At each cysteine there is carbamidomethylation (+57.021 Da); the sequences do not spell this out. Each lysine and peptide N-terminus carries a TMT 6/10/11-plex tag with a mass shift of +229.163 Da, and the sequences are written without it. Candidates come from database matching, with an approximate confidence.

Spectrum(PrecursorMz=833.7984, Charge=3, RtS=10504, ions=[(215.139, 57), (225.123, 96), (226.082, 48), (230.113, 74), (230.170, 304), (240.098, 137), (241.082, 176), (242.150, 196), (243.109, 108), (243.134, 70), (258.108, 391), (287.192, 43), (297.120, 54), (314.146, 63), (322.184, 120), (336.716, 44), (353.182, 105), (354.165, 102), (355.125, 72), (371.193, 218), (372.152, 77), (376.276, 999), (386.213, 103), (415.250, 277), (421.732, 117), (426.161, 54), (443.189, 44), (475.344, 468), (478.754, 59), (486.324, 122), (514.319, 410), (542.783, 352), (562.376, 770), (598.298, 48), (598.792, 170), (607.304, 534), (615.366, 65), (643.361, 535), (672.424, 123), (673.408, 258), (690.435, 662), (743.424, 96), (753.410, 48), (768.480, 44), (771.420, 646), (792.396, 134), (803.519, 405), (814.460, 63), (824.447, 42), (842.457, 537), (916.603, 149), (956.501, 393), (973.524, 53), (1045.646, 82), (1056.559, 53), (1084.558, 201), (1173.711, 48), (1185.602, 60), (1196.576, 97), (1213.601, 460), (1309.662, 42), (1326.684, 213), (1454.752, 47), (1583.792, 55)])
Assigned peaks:
| m/z | ion |
|---|---|
| 376.28 | y1 |
| 475.34 | y2 |
| 562.38 | y3 |
| 690.44 | y4 |
| 803.52 | y5 |
| 916.60 | y6 |
| 1045.65 | y7 |
| 1173.71 | y8 |
| 287.19 | b1 |
| 415.25 | b2 |
| 514.32 | b3 |
| 643.36 | b4 |
| 771.42 | b5 |
| 842.46 | b6 |
| 956.50 | b7 |
| 1084.56 | b8 |
| 1213.60 | b9 |
| 1326.68 | b10 |
| 1454.75 | b11 |
| 1583.79 | b12 |
| 672.42 | y4-H2O |
| 673.41 | y4-NH3 |
| 336.72 | y4-H2O++ |
| 753.41 | b5-H2O |
| 824.45 | b6-H2O |
| 1196.58 | b9-NH3 |
| 1309.66 | b10-NH3 |
| 486.32 | a3 |
| 615.37 | a4 |
| 743.42 | a5 |
| 814.46 | a6 |
| 1056.56 | a8 |
| 1185.60 | a9 |
| 215.14 | internal EL-CO |
| 225.12 | internal EL-H2O |
| 230.11 | internal EQ-CO |
| 240.10 | internal EQ-H2O |
| 242.15 | internal LQ |
| 243.11 | internal NQ |
| 243.13 | internal EL |
| 258.11 | internal EQ |
| 314.15 | internal QAN |
| 353.18 | internal QEL-H2O |
| 371.19 | internal QEL |
| 372.15 | internal NQE |
| 443.19 | internal EQAN |
| 230.17 | cleaved tag |
Candidate peptides:
1) GQVEQANQELQELIQSVK, probability 0.99
Precursor mass error: -0.5 ppm
Intensity explained: 82%
Protein: Laminin subunit beta-2 (LAMB2, P55268)

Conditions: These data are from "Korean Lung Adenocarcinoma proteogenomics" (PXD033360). Sample origin: Homo sapiens. Recorded for this sample: material: lung tissue; clinical group: never-smoker lung adenocarcinoma without EGFR or ALK alteration; extract: tryptic peptides, high-pH reversed-phase fraction, global proteome; fraction: 17. Proteolysis was carried out with trypsin. How were the spectra acquired? On Q Exactive, using HCD.